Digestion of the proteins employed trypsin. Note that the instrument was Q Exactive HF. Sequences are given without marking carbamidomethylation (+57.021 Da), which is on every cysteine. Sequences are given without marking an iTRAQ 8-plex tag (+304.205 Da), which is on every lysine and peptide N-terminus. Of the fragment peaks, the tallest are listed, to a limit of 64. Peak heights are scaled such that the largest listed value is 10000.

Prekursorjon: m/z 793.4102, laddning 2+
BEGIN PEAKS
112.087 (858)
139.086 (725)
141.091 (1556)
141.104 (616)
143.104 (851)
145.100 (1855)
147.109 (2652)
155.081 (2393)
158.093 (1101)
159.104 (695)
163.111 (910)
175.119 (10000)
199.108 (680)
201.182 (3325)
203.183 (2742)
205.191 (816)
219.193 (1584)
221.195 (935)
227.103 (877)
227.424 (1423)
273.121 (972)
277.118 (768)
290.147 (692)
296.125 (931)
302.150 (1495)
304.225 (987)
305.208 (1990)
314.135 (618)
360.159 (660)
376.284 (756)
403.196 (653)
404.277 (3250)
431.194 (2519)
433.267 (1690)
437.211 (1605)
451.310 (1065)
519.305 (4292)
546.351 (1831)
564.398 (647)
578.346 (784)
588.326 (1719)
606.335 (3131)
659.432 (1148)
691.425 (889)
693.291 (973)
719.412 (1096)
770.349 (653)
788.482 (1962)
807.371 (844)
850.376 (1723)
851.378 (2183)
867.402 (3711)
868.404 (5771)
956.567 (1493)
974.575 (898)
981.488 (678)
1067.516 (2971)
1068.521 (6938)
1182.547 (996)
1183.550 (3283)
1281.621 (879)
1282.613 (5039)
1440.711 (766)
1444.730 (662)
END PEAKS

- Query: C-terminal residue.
  R = arginine.

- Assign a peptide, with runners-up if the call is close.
  VDSIPGFEFDR
Confidence: very high

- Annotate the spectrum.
  imm(R-NH3)	112.087
y1-NH3	158.093
y1	175.119
y2-NH3	273.121
y2	290.147
int PGF	302.150
a1	376.284
b1	404.277
int PGFE	431.194
y3	437.211
b2	519.305
a3	578.346
b3-H2O	588.326
b3	606.335
a4	691.425
int PGFEFD	693.291
b4	719.412
y6	770.349
y7-NH3	850.376
y7	867.402
y9	1067.516
y10	1182.547